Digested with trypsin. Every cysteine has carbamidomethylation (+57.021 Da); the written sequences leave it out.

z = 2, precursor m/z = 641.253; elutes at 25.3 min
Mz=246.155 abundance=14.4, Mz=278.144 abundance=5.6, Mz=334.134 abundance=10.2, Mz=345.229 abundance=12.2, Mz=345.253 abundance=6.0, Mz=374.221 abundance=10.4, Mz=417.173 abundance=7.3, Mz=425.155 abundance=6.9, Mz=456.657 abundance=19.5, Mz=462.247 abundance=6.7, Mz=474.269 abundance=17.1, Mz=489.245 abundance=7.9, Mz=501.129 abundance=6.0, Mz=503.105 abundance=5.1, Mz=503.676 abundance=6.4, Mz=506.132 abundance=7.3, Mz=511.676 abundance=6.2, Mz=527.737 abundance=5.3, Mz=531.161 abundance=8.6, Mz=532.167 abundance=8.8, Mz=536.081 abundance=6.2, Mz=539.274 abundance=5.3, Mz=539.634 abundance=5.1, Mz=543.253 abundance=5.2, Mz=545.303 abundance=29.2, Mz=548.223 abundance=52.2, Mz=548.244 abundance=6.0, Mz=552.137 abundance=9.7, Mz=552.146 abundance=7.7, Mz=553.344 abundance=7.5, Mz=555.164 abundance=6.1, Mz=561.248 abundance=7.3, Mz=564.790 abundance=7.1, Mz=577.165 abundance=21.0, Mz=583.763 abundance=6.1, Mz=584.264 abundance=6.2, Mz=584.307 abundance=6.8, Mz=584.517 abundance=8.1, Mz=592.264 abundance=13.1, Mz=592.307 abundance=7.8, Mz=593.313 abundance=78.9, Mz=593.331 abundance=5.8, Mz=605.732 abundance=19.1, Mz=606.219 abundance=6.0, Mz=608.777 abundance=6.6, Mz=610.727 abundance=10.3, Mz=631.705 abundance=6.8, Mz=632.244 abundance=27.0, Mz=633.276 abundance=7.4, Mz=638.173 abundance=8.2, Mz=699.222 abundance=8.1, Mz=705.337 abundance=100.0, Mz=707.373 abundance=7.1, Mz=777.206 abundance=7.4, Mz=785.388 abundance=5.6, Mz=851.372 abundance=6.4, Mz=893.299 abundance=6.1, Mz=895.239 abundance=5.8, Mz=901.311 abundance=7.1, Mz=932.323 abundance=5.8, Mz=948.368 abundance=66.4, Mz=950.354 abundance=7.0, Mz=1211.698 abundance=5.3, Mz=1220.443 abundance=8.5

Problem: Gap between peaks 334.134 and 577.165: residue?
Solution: Subtraction gives 243.031, which matches the residue mass of tyrosine (Y) with phosphorylation (243.030).

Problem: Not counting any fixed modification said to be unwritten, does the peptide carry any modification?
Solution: Yes, the peptide is modified: phosphorylation on Y4.

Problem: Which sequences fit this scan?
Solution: ADFY(+79.97)CAEVAR
Est. probability: 99%

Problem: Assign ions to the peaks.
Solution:
- 246.155: y2
- 334.134: b3
- 345.229: y3
- 474.269: y4
- 506.132: DFY(+79.97) internal
- 545.303: y5
- 548.223: y8^2
- 577.165: b4
- 592.264: p-H3PO4^2
- 605.732: y9^2
- 632.244: p-H2O^2
- 705.337: y6
- 948.368: y7

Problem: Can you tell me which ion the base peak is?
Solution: The peak at m/z 705.337 comes from y6, that is, the last 6 residues (CAEVAR), charge 1+.

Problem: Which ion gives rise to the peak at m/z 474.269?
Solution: For m/z 474.269, the assignment is y4: the last 4 residues (EVAR), charge 1+.